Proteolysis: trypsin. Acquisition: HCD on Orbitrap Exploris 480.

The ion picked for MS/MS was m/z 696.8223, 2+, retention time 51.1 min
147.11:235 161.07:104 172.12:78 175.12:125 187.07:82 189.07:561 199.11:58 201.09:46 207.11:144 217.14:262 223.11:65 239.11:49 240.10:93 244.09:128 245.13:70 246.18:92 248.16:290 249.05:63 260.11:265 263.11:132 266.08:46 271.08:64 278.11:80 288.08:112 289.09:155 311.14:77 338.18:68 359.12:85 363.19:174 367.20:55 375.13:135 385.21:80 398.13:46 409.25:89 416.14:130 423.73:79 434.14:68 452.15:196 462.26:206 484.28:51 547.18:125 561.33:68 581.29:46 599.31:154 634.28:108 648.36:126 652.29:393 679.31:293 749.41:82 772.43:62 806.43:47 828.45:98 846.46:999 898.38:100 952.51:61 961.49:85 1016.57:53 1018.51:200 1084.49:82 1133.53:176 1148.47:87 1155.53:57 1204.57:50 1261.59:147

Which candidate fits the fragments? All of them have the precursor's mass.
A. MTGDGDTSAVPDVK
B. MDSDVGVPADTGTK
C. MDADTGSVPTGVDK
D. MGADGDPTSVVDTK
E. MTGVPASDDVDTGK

Select D (MGADGDPTSVVDTK).

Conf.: high, 99%
Fragment matches: 147.11 [y1], 161.07 [a2], 187.07 [internal-AD], 189.07 [b2], 199.11 [internal-PT], 244.09 [internal-GAD], 248.16 [y2], 260.11 [b3], 288.08 [internal-DGD], 359.12 [internal-ADGD], 363.19 [y3], 375.13 [b4], 385.21 [internal-PTSV], 423.73 [y8++], 462.26 [y4], 547.18 [b6], 561.33 [y5], 599.31 [internal-PTSVVD], 648.36 [y6], 749.41 [y7], 828.45 [y8-H2O], 846.46 [y8], 961.49 [y9], 1018.51 [y10], 1133.53 [y11], 1204.57 [y12], 1261.59 [y13]